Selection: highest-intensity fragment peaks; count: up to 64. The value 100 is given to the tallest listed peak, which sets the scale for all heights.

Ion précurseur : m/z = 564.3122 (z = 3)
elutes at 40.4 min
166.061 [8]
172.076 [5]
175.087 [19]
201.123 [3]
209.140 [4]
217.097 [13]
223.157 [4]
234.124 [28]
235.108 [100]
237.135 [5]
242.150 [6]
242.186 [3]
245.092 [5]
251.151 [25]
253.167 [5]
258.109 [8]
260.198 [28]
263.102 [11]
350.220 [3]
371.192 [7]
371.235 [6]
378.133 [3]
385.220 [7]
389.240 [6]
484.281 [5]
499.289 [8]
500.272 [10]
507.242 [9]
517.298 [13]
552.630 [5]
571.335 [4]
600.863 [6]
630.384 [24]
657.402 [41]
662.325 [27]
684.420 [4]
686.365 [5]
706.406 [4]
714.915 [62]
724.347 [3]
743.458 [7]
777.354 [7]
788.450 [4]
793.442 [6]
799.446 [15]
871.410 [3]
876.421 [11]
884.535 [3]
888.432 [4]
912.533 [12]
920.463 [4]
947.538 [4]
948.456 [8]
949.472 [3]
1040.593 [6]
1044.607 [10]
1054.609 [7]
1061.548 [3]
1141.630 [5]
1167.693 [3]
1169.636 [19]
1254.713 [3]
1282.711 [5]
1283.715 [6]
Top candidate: N(deam)FDLRPGFIIQELK - 99%
Modified residues: deamidation on N1; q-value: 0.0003
Fragment assignments: 235.11: a2, 242.15: IQ internal, 242.19: y2-H2O, 245.09: b2-H2O, 258.11: QE internal, 260.20: y2, 263.10: b2, 371.19: IQE internal, 371.24: y3-H2O, 378.13: b3, 385.22: DLR internal, 389.24: y3, 484.28: IIQE internal, 499.29: y4-H2O, 500.27: y4-NH3, 517.30: y4, 600.86: y10++, 630.38: y5, 657.40: y11++, 706.41: y12-NH3++, 714.92: y12++, 743.46: y6, 788.45: y13++, 920.46: a8, 947.54: y8, 948.46: b8, 1044.61: y9, 1061.55: b9

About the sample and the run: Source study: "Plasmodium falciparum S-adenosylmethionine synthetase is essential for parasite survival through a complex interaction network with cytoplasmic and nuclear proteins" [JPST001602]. Recorded for this sample: organism: Plasmodium falciparum; strain: NF54; extract: streptavidin pull-down of biotinylated proteins; method: nanoLC-MS/MS Orbitrap Exploris 480 DDA positive mode. Protein digestion was performed with trypsin. Fragmented using HCD.